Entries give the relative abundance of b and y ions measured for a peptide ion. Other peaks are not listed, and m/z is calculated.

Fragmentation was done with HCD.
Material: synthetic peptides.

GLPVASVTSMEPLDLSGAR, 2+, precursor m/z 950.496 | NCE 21
171.113 (6) b(2)
175.119 (47) y(1)
246.156 (12) y(2)
268.166 (248) b(3)
303.178 (70) y(3)
367.234 (89) b(4)
390.210 (101) y(4)
438.271 (278) b(5)
503.294 (89) y(5)
525.303 (136) b(6)
618.321 (55) y(6)
624.372 (248) b(7)
725.419 (182) b(8)
731.405 (14) y(7)
731.864 (7) y(14)^2
767.383 (34) y(15)^2
812.451 (104) b(9)
828.457 (736) y(8)
865.443 (999) y(17)^2
921.985 (9) y(18)^2
943.492 (136) b(10)
957.500 (526) y(9)
1072.534 (246) b(11)
1088.541 (270) y(10)
1169.587 (5) b(12)
1175.573 (359) y(11)
1276.620 (702) y(12)
1282.671 (17) b(13)
1375.689 (128) y(13)
1397.698 (25) b(14)
1462.721 (218) y(14)
1510.782 (26) b(15)
1533.758 (110) y(15)
1597.814 (17) b(16)
1632.826 (11) y(16)
1725.873 (10) b(18)
1729.879 (6) y(17)

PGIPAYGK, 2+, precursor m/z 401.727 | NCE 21
147.113 (43) y(1)
155.081 (390) b(2)
204.134 (69) y(2)
268.166 (387) b(3)
324.689 (13) y(6)^2
365.218 (11) b(4)
367.198 (57) y(3)
436.255 (17) b(5)
438.235 (26) y(4)
535.287 (999) y(5)
599.319 (36) b(6)
648.372 (86) y(6)
656.340 (20) b(7)
705.393 (295) y(7)

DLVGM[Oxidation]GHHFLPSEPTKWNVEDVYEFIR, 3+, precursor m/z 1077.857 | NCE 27
175.119 (336) y(1)
229.118 (144) b(2)
288.203 (78) y(2)
435.271 (92) y(3)
718.835 (100) b(13)^2
726.324 (79) b(7)
727.377 (156) y(5)
799.404 (365) y(12)^2
826.446 (382) y(6)
863.383 (83) b(8)
881.933 (318) b(16)^2
898.454 (819) y(14)^2
941.473 (370) y(7)
974.972 (130) b(17)^2
1006.492 (88) y(16)^2
1010.451 (136) b(9)
1031.994 (113) b(18)^2
1055.018 (999) y(17)^2
1070.515 (957) y(8)
1081.528 (327) b(19)^2
1111.560 (120) y(18)^2
1123.535 (758) b(10)
1169.584 (243) y(9)
1185.094 (99) y(19)^2
1253.624 (230) y(20)^2
1283.627 (568) y(10)
1436.663 (363) b(13)
1469.706 (456) y(11)

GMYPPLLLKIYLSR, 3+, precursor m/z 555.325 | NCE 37
175.119 (197) y(1)
189.069 (210) b(2)
262.151 (69) y(2)
352.133 (23) b(3)
375.235 (135) y(3)
390.242 (58) y(6)^2
446.784 (33) y(7)^2
503.326 (128) y(8)^2
538.298 (425) y(4)
559.868 (130) y(9)^2
608.395 (647) y(10)^2
651.382 (483) y(5)
656.921 (999) y(11)^2
738.453 (36) y(12)^2
779.477 (532) y(6)
892.561 (504) y(7)
1005.646 (351) y(8)
1118.730 (151) y(9)
1215.782 (637) y(10)

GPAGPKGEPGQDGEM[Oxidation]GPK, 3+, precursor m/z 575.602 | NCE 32
147.113 (43) y(1)
155.081 (363) b(2)
226.119 (162) b(3)
244.166 (73) y(2)
283.140 (247) b(4)
301.187 (153) y(3)
317.647 (21) y(6)^2
347.680 (32) b(8)^2
375.160 (41) y(7)^2
396.206 (57) b(9)^2
424.717 (158) b(10)^2
439.190 (70) y(8)^2
448.222 (133) y(4)
488.746 (125) b(11)^2
508.288 (38) b(6)
516.227 (442) y(10)^2
546.259 (75) b(12)^2
565.309 (67) b(7)
577.265 (75) y(5)
634.286 (527) y(6)
694.352 (892) b(8)
721.833 (273) y(14)^2
749.313 (999) y(7)
785.862 (207) y(16)^2
848.426 (302) b(10)
877.372 (137) y(8)
934.393 (179) y(9)
976.485 (54) b(11)
1031.446 (89) y(10)
1217.510 (29) y(12)

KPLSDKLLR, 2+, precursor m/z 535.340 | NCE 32
175.119 (227) y(1)
226.155 (199) b(2)
288.203 (13) y(2)
339.239 (57) b(3)
366.224 (43) y(6)^2
401.287 (35) y(3)
422.766 (67) y(7)^2
471.293 (999) y(8)^2
529.382 (232) y(4)
541.298 (63) b(5)
644.409 (71) y(5)
731.441 (424) y(6)
782.477 (10) b(7)
844.525 (407) y(7)
895.561 (27) b(8)
941.578 (905) y(8)

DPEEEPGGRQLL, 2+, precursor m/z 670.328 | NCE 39
132.102 (19) y(1)
213.087 (268) b(2)
245.186 (7) y(2)
342.130 (314) b(3)
370.724 (32) y(7)^2
373.245 (8) y(3)
471.172 (137) b(4)
529.346 (8) y(4)
586.367 (26) y(5)
600.215 (38) b(5)
643.389 (94) y(6)
740.441 (999) y(7)
869.484 (163) y(8)
998.527 (155) y(9)
1127.569 (79) y(10)

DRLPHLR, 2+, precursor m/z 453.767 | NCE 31
175.119 (368) y(1)
261.661 (63) y(4)^2
272.135 (110) b(2)
288.203 (41) y(2)
310.169 (155) b(5)^2
318.203 (26) y(5)^2
366.711 (38) b(6)^2
385.219 (48) b(3)
396.254 (999) y(6)^2
425.262 (37) y(3)
482.272 (24) b(4)
522.315 (351) y(4)
619.331 (174) b(5)
635.399 (197) y(5)
732.415 (113) b(6)

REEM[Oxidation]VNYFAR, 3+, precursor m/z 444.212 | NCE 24
175.119 (114) y(1)
246.156 (267) y(2)
278.648 (52) y(4)^2
281.618 (331) b(4)^2
286.151 (99) b(2)
335.669 (18) y(5)^2
388.174 (67) b(6)^2
393.224 (527) y(3)
415.194 (397) b(3)
469.705 (74) b(7)^2
556.288 (783) y(4)
562.229 (999) b(4)
661.297 (290) b(5)
670.331 (652) y(5)
769.399 (82) y(6)
775.340 (232) b(6)

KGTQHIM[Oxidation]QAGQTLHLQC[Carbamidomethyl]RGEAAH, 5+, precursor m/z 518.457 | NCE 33
156.077 (999) y(1)
186.124 (18) b(2)
208.119 (16) b(4)^2
227.114 (24) y(2)
276.648 (26) b(5)^2
298.151 (25) y(3)
333.190 (12) b(6)^2
393.521 (111) y(10)^3
406.708 (25) b(7)^2
415.230 (20) b(4)
431.216 (13) y(11)^3
433.215 (14) b(12)^3
464.706 (43) y(8)^2
464.898 (15) y(12)^3
470.737 (30) b(8)^2
506.256 (65) b(9)^2
521.248 (185) y(9)^2
526.592 (26) y(14)^3
534.766 (54) b(10)^2
552.289 (112) b(5)
554.291 (31) b(15)^3
589.778 (228) y(10)^2
598.796 (47) b(11)^2
640.316 (38) y(6)
641.969 (14) y(17)^3
646.320 (59) y(11)^2
649.320 (42) b(12)^2
696.844 (58) y(12)^2
725.350 (26) y(19)^3
760.873 (15) y(13)^2
789.384 (66) y(14)^2
800.347 (17) y(7)
812.408 (17) b(7)
824.902 (48) y(15)^2
928.405 (27) y(8)
1041.489 (16) y(9)